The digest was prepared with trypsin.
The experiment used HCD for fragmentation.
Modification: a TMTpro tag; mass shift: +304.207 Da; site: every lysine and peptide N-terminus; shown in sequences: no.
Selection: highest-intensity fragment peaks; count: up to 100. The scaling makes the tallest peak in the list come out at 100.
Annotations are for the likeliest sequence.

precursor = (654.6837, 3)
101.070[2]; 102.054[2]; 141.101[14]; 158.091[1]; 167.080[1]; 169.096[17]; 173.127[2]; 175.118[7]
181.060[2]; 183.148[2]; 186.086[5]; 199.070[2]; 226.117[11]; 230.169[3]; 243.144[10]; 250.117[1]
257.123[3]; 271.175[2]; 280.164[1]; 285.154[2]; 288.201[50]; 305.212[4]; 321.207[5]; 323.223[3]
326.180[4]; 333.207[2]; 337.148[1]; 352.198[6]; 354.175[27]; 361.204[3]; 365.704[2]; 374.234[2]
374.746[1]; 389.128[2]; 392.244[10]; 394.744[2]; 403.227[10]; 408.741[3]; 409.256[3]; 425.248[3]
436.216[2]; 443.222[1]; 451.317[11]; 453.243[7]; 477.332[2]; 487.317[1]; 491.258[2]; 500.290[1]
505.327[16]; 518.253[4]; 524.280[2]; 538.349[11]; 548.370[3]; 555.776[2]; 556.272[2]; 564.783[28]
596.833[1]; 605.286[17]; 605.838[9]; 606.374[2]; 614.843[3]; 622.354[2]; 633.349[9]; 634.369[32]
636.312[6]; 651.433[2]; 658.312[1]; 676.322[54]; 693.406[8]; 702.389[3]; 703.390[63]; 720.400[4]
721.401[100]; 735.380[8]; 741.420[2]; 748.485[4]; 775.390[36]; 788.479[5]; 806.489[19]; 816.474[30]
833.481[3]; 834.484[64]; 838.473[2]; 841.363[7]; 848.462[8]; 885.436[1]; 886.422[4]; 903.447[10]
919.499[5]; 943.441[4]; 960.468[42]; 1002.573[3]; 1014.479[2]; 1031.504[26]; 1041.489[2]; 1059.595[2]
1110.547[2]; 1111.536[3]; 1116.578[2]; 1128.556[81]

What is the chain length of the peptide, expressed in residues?
Number of residues: 16.

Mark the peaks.
y1 +R: 175.118
y2 +L: 288.201
y3 +D: 403.227
y4 +D: 518.253
y5 +S: 605.286
y6 +A: 676.322
y7 +V: 775.390
y8 +Q: 903.447
y9 +G: 960.468
y10 +A: 1031.504
y11 +P: 1128.556
y11++: 564.783
b1 +S: 392.244
b2 +L: 505.327
b3 +E: 634.369
b4 +S: 721.401
b5 +I: 834.484
b7 +PA: 1002.573
b8 +G: 1059.595
y1-NH3: 158.091
y2-NH3: 271.175
y6-H2O: 658.312
y8-H2O: 885.436
y8-NH3: 886.422
y8-H2O++: 443.222
y9-NH3: 943.441
y10-NH3: 1014.479
y11-H2O: 1110.547
y11-NH3: 1111.536
y11-H2O++: 555.776
y11-NH3++: 556.272
b2-H2O: 487.317
b4-H2O: 703.390
b5-H2O: 816.474
a2: 477.332
a3: 606.374
a4: 693.406
a5: 806.489
internal-PA-CO: 141.101
internal-PA: 169.096
internal-GQ: 186.086
internal-PAG: 226.117
internal-AGQ: 257.123
internal-GQV: 285.154
internal-PAGQ: 354.175
internal-ASDD: 389.128
internal-PAGQV: 453.243
internal-PAGQVA: 524.280
imm. Q: 101.070
imm. E: 102.054
tag ion: 305.212

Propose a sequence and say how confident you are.
SLESIPAGQVASDDLR (99%)

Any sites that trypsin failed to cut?
It has none.

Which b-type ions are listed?
b1, b2, b3, b4, b5, b7 and b8.

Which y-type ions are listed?
y1, y2, y3, y4, y5, y6, y7, y8, y9, y10 and y11.

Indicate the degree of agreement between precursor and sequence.
That is an error of -5.0 ppm, since the calculated m/z is 654.6870.